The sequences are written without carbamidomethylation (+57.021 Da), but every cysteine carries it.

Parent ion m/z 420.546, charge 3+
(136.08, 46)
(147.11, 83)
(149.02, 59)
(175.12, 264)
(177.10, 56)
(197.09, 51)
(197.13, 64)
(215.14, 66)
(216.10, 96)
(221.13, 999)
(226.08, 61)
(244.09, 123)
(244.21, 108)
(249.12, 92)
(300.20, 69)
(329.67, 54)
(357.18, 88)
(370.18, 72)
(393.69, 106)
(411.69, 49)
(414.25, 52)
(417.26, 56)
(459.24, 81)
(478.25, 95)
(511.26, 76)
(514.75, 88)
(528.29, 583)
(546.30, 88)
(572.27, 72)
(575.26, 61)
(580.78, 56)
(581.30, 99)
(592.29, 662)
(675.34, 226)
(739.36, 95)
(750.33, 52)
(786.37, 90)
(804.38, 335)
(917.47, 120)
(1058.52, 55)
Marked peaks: y(1) +R (175.12), y(3) +NK (417.26), y(4) +E (546.30), y(5) +E (675.34), y(6) +E (804.38), y(7) +I (917.47), y(7) 2+ (459.24), y(9) 2+ +NE (580.78), y(4)-H2O (528.29), y(6)-H2O (786.37), y(6)-H2O 2+ (393.69), y(8)-H2O 2+ (514.75), y(9)-NH3 2+ (572.27), b(2)-NH3 (197.09), internal NEI (357.18)
Assignment: VNEIEEENKR - confident, 99%
Modifications: none; Molecular formula: C51H86N16O21; Theoretical neutral mass: 1258.6153 Da; Share of listed intensity explained: 41%; Source protein: Uncharacterized protein (EHI_148090, C4LSX9); Precursor neutral mass: 1258.616 Da

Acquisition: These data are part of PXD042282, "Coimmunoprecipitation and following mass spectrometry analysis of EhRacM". Sample species: Entamoeba histolytica HM-1:IMSS. Recorded for this sample: strain: HM-1:IMSS; material: trophozoites; genotype: empty vector (pEhEx-HA mock); treatment: DSP crosslinking; medium: BIS medium; extract: anti-HA co-immunoprecipitation eluate. Protein cleavage by trypsin. Note that the instrument was Orbitrap Fusion Lumos.